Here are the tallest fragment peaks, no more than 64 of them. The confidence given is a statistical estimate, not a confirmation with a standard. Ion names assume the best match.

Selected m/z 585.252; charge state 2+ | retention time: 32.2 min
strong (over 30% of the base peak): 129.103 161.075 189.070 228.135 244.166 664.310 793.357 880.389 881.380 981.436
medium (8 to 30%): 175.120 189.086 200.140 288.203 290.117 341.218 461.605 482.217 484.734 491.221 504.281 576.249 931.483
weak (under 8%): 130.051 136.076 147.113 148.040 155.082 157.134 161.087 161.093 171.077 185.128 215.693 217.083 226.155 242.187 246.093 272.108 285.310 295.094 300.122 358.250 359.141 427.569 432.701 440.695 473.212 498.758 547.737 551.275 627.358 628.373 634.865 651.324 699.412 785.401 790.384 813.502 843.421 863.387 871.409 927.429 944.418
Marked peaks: 175.120 -> y1+; 288.203 -> y2+; 504.281 -> y4+; 664.310 -> y5+; 793.357 -> y6+; 880.389 -> y7+; 440.695 -> y7++; 981.436 -> y8+; 491.221 -> y8++; 189.070 -> b2+; 290.117 -> b3+; 482.217 -> y8-H2O++; 547.737 -> y9-H2O++; 272.108 -> b3-H2O+; 359.141 -> b4-H2O+; 161.075 -> a2+; 576.249 -> precursor-H2O++; 161.093 -> internal TS-CO; 171.077 -> internal TS-H2O; 189.086 -> internal TS; 217.083 -> internal SE
Match: GMTSEC(+57.02)SEIR
Match confidence: almost certain, 99%
Share of listed intensity explained: 51% | Backbone bonds with an ion: 7 of 9 | Protein: Tumor necrosis factor ligand superfamily member 15 (TNFSF15, O95150) | Neutral mass: 1168.489 Da

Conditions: Species sampled: Homo sapiens. Experimental condition: strain: MDA-MB-231 bone tropic 1833 subclone; material: conditioned medium (secretome); treatment: hypoxia (1% oxygen); time: 24 h; medium: serum-free DMEM; method: label-free. Protease used: trypsin. Acquired with HCD fragmentation.